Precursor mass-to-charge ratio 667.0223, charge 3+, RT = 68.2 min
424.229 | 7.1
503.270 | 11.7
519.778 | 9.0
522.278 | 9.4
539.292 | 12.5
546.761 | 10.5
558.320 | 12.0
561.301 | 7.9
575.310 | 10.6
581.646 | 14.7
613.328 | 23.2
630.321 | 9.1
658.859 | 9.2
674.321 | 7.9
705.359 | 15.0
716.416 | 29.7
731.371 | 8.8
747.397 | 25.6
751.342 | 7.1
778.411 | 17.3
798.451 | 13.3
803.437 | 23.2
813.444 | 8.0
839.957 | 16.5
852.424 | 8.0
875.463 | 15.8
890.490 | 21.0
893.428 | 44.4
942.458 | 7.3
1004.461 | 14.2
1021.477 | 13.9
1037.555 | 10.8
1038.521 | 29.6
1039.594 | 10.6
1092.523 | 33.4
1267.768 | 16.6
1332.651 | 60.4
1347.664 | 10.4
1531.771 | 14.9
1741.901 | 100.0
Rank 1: EKPLALYM(ox)FSSNDKVIK
Confidence in the match: 0.90
Modified residues: oxidation on M8
Molecular formula: C91H147N21O27S
Theoretical neutral mass: 1998.0496 Da
Error: -2.3 ppm
Intensity explained: 36%
Cleavages seen: 6 of 16
Organism: Homo sapiens
Neutral mass: 1998.045 Da
Labelled peaks:
424.229 | 7.1 "unassigned"
503.270 | 11.7 "unassigned"
519.778 | 9.0 "unassigned"
522.278 | 9.4 "b5-NH3"
539.292 | 12.5 "unassigned"
546.761 | 10.5 "b9-NH3^2"
558.320 | 12.0 "unassigned"
561.301 | 7.9 "unassigned"
575.310 | 10.6 "unassigned"
581.646 | 14.7 "unassigned"
613.328 | 23.2 "unassigned"
630.321 | 9.1 "unassigned"
658.859 | 9.2 "unassigned"
674.321 | 7.9 "y11^2"
705.359 | 15.0 "int PLALYM(ox)"
716.416 | 29.7 "y6"
731.371 | 8.8 "unassigned"
747.397 | 25.6 "unassigned"
751.342 | 7.1 "unassigned"
778.411 | 17.3 "unassigned"
798.451 | 13.3 "unassigned"
803.437 | 23.2 "unassigned"
813.444 | 8.0 "unassigned"
839.957 | 16.5 "unassigned"
852.424 | 8.0 "unassigned"
875.463 | 15.8 "unassigned"
890.490 | 21.0 "y8"
893.428 | 44.4 "unassigned"
942.458 | 7.3 "unassigned"
1004.461 | 14.2 "unassigned"
1021.477 | 13.9 "unassigned"
1037.555 | 10.8 "y9"
1038.521 | 29.6 "unassigned"
1039.594 | 10.6 "unassigned"
1092.523 | 33.4 "b9-NH3"
1267.768 | 16.6 "unassigned"
1332.651 | 60.4 "unassigned"
1347.664 | 10.4 "y11"
1531.771 | 14.9 "y13"
1741.901 | 100.0 "y15"

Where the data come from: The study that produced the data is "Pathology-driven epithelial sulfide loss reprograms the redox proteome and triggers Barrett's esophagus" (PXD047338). Taxonomy: Homo sapiens. Recorded for this sample: material: esophageal biopsy. Proteolysis: trypsin. Analysis was carried out on timsTOF Pro 2.